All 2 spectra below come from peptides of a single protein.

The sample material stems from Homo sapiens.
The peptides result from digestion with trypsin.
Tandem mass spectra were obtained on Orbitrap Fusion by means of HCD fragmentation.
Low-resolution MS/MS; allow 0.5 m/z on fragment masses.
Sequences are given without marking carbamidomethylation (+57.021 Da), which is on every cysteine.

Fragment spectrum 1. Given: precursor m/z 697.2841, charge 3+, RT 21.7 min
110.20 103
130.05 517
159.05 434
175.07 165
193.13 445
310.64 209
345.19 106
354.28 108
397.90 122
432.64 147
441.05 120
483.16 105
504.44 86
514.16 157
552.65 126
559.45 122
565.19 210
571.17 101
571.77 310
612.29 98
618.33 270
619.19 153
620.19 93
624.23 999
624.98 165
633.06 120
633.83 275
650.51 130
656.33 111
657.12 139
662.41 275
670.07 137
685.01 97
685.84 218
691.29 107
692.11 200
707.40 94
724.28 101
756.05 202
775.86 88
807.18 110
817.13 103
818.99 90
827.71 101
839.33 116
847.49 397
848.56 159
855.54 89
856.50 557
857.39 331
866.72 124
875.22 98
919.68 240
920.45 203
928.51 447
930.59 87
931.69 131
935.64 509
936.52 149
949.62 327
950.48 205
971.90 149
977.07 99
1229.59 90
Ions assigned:
  193.13 y2
  724.28 y8
  977.07 y21++
  483.16 b6
  310.64 b7++
  707.40 b8
  354.28 b8++
  397.90 b9++
  1229.59 b13
  756.05 b16++
  504.44 b16+++
  827.71 b18++
  856.50 b19++
  949.62 b20++
  175.07 y2-H2O
  818.99 b18-H2O++
  847.49 b19-H2O++
  691.29 parent-H2O+++
  159.05 imm W
First choice: HGSGSGHSSSYGQHGSGSGWSS
How sure: almost certain, 99%

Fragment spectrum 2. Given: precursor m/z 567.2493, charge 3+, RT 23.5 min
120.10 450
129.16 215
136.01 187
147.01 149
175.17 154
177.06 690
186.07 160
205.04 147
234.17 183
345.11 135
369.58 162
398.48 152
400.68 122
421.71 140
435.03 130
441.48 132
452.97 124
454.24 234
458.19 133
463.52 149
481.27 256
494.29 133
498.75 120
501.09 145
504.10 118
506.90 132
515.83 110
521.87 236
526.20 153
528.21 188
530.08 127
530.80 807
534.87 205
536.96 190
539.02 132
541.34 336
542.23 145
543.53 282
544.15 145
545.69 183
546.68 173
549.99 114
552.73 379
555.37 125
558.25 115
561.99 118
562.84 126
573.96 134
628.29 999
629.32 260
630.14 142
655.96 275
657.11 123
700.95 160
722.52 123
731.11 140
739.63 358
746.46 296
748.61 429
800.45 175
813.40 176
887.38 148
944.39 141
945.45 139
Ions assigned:
  147.01 y1
  234.17 y2
  454.24 y4
  541.34 y5
  628.29 y6
  813.40 y8
  655.96 y13++
  748.61 y15++
  205.04 b2
  800.45 b8
  400.68 b8++
  887.38 b9
  944.39 b10
  536.96 b11++
  129.16 y1-H2O
  177.06 a2
  120.10 imm F
  136.01 imm Y
  542.23 y5 iso1
  629.32 y6 iso1
First choice: GFGQHESGSGQSSGYSK
How sure: almost certain, 99%

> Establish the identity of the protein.
Hornerin (HRNR, Q86YZ3).